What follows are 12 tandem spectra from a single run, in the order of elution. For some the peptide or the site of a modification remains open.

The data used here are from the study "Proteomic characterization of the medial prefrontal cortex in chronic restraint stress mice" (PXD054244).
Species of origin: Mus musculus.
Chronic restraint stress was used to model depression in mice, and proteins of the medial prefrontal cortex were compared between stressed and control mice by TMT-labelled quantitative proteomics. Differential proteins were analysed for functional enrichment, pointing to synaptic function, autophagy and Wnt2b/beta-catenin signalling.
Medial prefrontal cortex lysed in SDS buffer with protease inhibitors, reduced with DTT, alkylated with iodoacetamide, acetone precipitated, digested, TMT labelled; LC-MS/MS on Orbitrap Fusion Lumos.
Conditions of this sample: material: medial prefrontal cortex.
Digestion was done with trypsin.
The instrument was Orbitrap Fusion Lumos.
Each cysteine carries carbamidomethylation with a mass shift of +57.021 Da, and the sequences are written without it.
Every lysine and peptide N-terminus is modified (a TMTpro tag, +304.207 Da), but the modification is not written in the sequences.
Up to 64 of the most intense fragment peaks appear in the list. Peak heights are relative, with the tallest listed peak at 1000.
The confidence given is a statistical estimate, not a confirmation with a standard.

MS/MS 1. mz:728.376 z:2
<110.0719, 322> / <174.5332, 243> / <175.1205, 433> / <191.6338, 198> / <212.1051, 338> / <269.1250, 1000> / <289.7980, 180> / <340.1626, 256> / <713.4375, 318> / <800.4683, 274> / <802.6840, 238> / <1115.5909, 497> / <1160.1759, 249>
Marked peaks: none made
Candidate sequences: not identified
Measured neutral mass: 1454.737 Da

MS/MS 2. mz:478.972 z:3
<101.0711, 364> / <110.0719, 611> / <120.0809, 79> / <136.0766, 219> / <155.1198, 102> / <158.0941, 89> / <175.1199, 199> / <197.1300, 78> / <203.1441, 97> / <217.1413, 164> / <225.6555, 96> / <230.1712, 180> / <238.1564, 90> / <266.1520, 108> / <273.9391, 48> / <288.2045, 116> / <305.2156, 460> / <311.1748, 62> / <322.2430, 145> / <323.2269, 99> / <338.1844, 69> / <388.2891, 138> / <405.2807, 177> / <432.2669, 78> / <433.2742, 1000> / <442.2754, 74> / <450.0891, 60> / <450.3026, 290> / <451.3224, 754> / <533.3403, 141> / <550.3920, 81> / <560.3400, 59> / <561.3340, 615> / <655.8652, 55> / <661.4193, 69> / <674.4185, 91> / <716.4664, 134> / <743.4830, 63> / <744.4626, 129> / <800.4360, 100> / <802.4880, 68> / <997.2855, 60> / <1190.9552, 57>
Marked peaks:
451.3224 y1 +K
550.3920 y2 +V
433.2742 b1 +Q
561.3340 b2 +Q
405.2807 a1
533.3403 a2
101.0711 Q immonium
305.2156 tag ion
Candidate sequences:
* QQNPLVK | 0.50
Measured neutral mass: 1433.894 Da

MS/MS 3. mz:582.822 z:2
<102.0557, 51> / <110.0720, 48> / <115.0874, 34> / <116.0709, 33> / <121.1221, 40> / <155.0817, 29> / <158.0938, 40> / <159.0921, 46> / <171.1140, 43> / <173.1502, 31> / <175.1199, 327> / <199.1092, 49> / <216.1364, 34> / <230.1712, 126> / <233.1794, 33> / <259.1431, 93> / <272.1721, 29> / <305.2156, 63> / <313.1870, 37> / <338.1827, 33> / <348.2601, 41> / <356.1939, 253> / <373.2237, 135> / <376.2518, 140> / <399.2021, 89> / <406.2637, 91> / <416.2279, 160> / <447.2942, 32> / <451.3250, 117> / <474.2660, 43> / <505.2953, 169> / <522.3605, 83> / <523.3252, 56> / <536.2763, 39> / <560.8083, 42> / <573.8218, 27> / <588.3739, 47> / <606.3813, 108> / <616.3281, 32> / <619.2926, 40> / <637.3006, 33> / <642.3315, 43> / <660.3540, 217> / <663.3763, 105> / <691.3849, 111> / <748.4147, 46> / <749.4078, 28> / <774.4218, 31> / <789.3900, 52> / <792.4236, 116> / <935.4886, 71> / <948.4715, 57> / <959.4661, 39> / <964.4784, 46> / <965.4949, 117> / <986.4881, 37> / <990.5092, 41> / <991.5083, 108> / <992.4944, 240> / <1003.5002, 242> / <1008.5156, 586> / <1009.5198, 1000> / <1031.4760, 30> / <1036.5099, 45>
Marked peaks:
175.1199 y1 +R
373.2237 y3 +PT
474.2660 y4 +T
660.3540 y5 +W
789.3900 y6 +E
376.2518 b1 +A
505.2953 b2 +E
691.3849 b3 +W
792.4236 b4 +T
990.5092 b6 +PT
158.0938 y1-NH3
259.1431 y2-NH3
356.1939 y3-NH3
642.3315 y5-H2O
774.4218 b4-H2O
348.2601 a1
663.3763 a3
573.8218 parent-H2O²⁺
102.0557 E immonium
159.0921 W immonium
305.2156 tag ion
Candidate sequences:
* AEWTPTR | 0.65
Measured neutral mass: 1163.629 Da

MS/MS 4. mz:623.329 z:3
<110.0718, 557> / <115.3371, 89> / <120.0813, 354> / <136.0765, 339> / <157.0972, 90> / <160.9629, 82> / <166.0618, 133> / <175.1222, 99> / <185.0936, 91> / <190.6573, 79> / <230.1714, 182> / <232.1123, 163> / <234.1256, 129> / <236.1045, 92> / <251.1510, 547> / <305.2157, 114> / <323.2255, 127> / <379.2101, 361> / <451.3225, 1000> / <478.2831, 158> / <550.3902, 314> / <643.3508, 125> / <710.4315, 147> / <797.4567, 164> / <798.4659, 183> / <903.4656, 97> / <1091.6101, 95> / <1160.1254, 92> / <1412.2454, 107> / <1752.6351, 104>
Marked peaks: none made
Candidate sequences: unassigned
Measured neutral mass: 1866.965 Da

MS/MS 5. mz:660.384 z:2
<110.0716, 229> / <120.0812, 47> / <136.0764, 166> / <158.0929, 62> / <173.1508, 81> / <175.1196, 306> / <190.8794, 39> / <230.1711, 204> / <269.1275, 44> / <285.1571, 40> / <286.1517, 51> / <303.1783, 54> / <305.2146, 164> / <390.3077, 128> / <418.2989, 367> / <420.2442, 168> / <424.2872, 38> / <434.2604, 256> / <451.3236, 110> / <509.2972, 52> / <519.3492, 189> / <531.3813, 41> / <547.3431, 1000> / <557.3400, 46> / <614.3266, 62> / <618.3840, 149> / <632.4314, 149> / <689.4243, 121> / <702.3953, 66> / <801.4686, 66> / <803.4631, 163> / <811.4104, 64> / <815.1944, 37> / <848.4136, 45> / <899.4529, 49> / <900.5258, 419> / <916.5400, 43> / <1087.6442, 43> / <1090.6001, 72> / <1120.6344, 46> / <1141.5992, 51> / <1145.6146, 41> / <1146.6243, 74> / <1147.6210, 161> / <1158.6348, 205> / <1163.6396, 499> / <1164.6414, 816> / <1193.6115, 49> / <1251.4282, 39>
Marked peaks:
175.1196 y1 +R
303.1783 y2 +Q
702.3953 y6
801.4686 y7 +V
900.5258 y8 +V
420.2442 b1 +D
618.3840 b3 +VV
689.4243 b4 +A
803.4631 b5 +N
916.5400 b6 +L
158.0929 y1-NH3
286.1517 y2-NH3
614.3266 y5-NH3
285.1571 int VAN
305.2146 tag ion
Candidate sequences:
* DVVANLTQR | 0.98
Mods: only the fixed ones
Monoisotopic mass: 1318.7530 Da
Measured neutral mass: 1318.753 Da

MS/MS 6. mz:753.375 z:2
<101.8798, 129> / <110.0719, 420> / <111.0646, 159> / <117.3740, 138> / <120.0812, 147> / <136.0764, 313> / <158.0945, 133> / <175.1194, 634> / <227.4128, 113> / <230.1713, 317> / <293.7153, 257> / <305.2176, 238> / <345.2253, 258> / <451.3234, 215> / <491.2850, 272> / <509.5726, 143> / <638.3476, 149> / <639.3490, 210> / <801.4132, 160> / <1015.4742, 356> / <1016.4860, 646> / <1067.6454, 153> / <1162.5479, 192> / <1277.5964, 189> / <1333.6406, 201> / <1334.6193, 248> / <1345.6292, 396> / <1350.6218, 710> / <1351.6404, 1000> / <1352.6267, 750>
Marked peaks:
175.1194 y1 +R
345.2253 y3 +VA
1015.4742 y8
491.2850 b2 +AD
638.3476 b3 +F
801.4132 b4 +Y
158.0945 y1-NH3
120.0812 F immonium
136.0764 Y immonium
305.2176 tag ion
Candidate sequences:
* ADFYCAEVAR | 0.80
Measured neutral mass: 1504.735 Da

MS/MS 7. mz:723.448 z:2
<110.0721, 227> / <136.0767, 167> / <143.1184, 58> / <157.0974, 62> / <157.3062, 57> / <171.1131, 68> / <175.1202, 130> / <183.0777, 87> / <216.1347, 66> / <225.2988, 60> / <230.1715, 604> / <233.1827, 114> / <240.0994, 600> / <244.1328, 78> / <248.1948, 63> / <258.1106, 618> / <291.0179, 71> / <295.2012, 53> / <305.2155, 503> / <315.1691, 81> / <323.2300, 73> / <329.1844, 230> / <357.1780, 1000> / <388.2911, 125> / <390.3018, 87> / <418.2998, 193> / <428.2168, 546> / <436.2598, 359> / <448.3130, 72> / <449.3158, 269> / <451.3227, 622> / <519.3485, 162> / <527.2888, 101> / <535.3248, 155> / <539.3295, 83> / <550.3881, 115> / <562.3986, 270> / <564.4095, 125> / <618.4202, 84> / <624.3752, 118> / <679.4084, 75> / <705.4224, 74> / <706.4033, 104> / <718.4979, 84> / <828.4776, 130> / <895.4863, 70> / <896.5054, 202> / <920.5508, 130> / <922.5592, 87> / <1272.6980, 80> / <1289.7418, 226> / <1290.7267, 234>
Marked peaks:
451.3227 y1 +K
550.3881 y2 +V
828.4776 y4 +YD
418.2998 b1 +L
519.3485 b2 +T
618.4202 b3 +V
896.5054 b5 +YD
390.3018 a1
136.0767 Y immonium
305.2155 tag ion
Candidate sequences:
* LTVYDVK | 0.65
Measured neutral mass: 1444.881 Da

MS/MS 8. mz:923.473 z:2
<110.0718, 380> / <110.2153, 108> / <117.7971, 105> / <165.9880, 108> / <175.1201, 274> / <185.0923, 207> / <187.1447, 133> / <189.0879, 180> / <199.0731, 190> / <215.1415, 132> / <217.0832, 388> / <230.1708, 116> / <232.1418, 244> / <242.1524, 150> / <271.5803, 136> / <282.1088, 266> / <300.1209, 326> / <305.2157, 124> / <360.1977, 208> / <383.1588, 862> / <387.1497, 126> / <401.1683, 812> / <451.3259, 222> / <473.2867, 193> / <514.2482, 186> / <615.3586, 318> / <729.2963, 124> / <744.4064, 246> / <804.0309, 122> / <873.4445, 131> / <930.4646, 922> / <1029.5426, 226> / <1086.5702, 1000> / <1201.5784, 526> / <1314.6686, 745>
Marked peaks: none made
Candidate sequences: no reliable match
Measured neutral mass: 1844.931 Da

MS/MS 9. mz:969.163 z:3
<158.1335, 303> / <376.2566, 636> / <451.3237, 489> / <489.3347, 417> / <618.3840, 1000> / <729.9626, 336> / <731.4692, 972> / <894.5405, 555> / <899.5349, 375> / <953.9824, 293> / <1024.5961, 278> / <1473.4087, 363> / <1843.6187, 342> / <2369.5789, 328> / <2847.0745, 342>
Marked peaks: none made
Candidate sequences: no peptide assigned
Measured neutral mass: 2904.467 Da

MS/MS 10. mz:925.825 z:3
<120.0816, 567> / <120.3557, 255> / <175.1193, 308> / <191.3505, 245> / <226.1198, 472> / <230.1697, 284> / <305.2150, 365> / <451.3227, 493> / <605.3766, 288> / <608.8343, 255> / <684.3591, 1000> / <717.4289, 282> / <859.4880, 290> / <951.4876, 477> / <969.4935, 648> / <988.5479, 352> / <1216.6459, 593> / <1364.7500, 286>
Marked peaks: none made
Candidate sequences: unidentified
Measured neutral mass: 2774.453 Da

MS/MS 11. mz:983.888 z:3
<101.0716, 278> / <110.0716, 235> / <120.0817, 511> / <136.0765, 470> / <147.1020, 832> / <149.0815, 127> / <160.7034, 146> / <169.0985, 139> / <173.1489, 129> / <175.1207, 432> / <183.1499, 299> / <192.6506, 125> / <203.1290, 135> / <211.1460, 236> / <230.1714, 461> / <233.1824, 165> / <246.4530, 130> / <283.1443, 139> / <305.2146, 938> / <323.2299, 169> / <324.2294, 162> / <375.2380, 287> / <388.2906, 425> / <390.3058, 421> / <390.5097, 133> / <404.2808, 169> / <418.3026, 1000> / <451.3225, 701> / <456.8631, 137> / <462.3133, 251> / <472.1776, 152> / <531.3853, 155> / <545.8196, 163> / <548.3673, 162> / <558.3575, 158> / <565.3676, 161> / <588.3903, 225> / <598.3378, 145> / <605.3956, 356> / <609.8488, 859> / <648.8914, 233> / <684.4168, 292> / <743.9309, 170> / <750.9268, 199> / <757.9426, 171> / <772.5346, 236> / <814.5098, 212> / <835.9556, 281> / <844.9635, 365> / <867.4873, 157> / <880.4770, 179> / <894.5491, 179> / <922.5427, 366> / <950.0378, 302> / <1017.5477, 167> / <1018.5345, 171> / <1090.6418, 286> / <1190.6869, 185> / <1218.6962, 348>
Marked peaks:
175.1207 y1 +R
375.2380 y3 +TV
1017.5477 y9
404.2808 b1 +V
462.3133 b3²⁺ +SK
648.8914 b6²⁺ +PFE
684.4168 b7²⁺ +A
757.9426 b8²⁺ +F
922.5427 b11-H2O²⁺
101.0716 Q immonium
120.0817 F immonium
305.2146 tag ion
Candidate sequences:
* VSKPFEAFLSFALANTQDTVR | 0.75
Measured neutral mass: 2948.642 Da

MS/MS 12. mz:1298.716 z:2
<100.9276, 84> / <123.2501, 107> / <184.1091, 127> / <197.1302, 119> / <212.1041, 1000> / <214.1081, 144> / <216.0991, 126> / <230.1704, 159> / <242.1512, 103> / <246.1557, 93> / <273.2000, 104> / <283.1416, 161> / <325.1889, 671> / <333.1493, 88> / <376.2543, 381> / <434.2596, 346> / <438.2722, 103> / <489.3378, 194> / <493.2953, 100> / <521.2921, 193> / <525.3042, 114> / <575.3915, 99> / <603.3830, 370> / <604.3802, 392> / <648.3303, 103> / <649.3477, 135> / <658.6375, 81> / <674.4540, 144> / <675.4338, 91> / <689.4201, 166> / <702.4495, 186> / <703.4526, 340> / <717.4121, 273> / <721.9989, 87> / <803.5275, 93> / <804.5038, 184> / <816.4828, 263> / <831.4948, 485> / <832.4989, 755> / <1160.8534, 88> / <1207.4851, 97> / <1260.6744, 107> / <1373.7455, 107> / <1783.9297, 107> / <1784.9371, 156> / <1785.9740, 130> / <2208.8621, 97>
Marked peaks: none made
Candidate sequences: no peptide assigned
Measured neutral mass: 2595.417 Da